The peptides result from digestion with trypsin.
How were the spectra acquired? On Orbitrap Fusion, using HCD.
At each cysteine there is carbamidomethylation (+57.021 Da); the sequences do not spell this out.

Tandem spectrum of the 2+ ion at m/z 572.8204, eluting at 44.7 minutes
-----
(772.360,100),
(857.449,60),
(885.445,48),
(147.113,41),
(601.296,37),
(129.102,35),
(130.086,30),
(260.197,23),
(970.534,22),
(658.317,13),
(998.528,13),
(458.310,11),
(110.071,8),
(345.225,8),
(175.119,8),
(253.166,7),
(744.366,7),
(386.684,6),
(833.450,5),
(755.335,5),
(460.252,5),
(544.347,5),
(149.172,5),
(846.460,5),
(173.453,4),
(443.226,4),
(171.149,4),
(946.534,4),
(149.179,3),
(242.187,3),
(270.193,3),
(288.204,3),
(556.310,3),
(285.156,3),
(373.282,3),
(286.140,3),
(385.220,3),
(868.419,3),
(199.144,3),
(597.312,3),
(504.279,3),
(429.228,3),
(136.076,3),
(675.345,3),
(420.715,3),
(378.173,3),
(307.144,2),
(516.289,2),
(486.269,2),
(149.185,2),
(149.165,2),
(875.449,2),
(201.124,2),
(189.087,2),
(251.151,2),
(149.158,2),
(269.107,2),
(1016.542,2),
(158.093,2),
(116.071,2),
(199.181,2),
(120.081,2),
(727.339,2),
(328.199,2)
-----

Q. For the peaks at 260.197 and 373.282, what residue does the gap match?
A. Between the peaks lies a gap of 113.085, matching leucine or isoleucine (L/I), for which the residue mass is 113.084.

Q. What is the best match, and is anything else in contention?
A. IRDTN[+0.9840]GNLLK
Reliability: firm, 99%

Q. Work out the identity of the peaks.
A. y1-H2O at 129.10; y1-NH3 at 130.09; y1 at 147.11; y2-H2O at 242.19; b2-NH3 at 253.17; y2 at 260.20; b2 at 270.19; int GNL at 285.16; y3 at 373.28; b7-NH3++ at 378.17; b3 at 385.22; b7++ at 386.68; y8-H2O++ at 429.23; b8++ at 443.23; b4 at 486.27; y5 at 544.35; b5 at 601.30; b6 at 658.32; a7 at 744.37; b7-NH3 at 755.34; b7 at 772.36; a8 at 857.45; b8-NH3 at 868.42; y8 at 875.45; b8 at 885.45; a9 at 970.53; b9 at 998.53

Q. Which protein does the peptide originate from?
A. Autotransporter beta-domain protein (HMPREF0397_0697, D5RBW2), residues 1504 to 1513.

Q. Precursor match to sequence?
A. Theory gives m/z 572.8197; the error is then +1.3 ppm.

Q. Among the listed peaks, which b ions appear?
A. b2, b3, b4, b5, b6, b7, b8 and b9.